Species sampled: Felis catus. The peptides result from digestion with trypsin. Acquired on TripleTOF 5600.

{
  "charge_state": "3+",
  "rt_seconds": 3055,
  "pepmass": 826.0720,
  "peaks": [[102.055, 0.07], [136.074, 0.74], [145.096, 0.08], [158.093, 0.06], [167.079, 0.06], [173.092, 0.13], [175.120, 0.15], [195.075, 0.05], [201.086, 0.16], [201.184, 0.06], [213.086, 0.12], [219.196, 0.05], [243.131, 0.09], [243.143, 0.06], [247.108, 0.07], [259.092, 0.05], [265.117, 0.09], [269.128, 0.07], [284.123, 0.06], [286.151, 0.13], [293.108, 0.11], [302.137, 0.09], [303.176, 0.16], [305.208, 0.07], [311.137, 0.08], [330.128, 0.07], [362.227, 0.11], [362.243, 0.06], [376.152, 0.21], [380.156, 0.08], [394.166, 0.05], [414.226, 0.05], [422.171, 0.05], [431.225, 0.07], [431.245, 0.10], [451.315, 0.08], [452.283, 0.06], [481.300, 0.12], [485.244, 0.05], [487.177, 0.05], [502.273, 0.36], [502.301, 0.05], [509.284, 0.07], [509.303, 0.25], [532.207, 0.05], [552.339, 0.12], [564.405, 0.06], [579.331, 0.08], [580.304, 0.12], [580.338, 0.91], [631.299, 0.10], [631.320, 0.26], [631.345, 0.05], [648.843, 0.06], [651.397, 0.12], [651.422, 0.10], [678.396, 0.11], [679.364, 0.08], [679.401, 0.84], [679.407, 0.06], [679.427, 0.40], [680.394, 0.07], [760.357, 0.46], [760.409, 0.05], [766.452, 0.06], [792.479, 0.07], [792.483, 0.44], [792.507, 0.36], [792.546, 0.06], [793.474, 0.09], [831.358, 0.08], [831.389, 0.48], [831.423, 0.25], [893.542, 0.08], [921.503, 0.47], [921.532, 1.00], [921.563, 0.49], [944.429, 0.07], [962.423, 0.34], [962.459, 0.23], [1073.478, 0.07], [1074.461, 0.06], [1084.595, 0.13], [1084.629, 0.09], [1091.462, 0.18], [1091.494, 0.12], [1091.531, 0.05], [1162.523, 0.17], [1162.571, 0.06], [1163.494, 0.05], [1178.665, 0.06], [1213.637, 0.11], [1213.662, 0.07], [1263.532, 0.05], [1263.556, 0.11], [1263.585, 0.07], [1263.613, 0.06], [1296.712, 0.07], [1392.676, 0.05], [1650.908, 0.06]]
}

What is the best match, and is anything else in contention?
* (itraq8)-GFAVLEYETAEMAEEAQQR | 99%

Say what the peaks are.
y1 (175.120) | y2 (303.176) | y4 (502.273) | y5 (631.320) | y6 (760.357) | y7 (831.389) | y8 (962.423) | y9 (1091.494) | y10 (1162.523) | y11 (1263.556) | b1 (362.227) | b2 (509.303) | b3 (580.338) | b4 (679.407) | b5 (792.483) | b6 (921.532) | b7 (1084.595) | b8 (1213.637) | y1-NH3 (158.093) | y2-NH3 (286.151) | y4-NH3 (485.244) | y4-NH3(2+) (243.131) | y8-H2O (944.429) | y9-H2O (1073.478) | y9-NH3 (1074.461) | a2 (481.300) | a3 (552.339) | a6 (893.542) | TA-CO internal (145.096) | TA internal (173.092) | AE internal (201.086) | EE internal (259.092) | AEE internal (330.128) | immonium E (102.055) | immonium Y (136.074)

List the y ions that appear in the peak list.
y1, y2, y4, y5, y6, y7, y8, y9, y10 and y11.

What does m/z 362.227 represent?
At m/z 362.227 the ion is b1, which denotes the first residue (G), charge 1+.